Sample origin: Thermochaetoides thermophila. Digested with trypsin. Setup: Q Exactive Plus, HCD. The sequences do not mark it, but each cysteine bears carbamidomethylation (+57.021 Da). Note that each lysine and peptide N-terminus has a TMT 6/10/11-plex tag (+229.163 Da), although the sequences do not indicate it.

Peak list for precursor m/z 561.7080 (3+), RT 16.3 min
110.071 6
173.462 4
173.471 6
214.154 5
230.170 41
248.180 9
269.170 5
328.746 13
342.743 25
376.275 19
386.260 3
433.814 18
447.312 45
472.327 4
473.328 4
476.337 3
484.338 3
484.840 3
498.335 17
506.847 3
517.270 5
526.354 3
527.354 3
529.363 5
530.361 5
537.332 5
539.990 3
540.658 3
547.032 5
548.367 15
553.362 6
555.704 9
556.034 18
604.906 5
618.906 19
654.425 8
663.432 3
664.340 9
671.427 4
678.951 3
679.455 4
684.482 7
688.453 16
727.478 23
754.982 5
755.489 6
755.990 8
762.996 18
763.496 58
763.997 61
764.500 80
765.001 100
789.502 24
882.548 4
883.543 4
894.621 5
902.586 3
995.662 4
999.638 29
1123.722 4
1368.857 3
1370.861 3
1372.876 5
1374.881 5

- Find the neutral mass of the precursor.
  Multiplying (m/z − 1.00728) by 3 gives a neutral mass of 1682.102 Da.

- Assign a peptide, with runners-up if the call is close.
  PKPITQIAK - confident, 99%

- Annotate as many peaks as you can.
  376.28  y1+
447.31  y2+
688.45  y4+
789.50  y5+
902.59  y6+
999.64  y7+
678.95  y8++
684.48  b2+
342.74  b2++
894.62  b4+
995.66  b5+
498.34  b5++
1123.72  b6+
618.91  b7++
654.43  b8++
671.43  y4-NH3+
764.50  b3-NH3+
553.36  b6-H2O++
555.70  prec-H2O+++
556.03  prec-NH3+++
230.17  whole tag
679.46  y8++ 13C

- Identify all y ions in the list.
  y1, y2, y4, y5, y6, y7 and y8.

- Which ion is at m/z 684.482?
  What appears at m/z 684.482 is b2+, namely the first 2 residues (PK), charge 1+.

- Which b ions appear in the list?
  b2, b4, b5, b6, b7 and b8.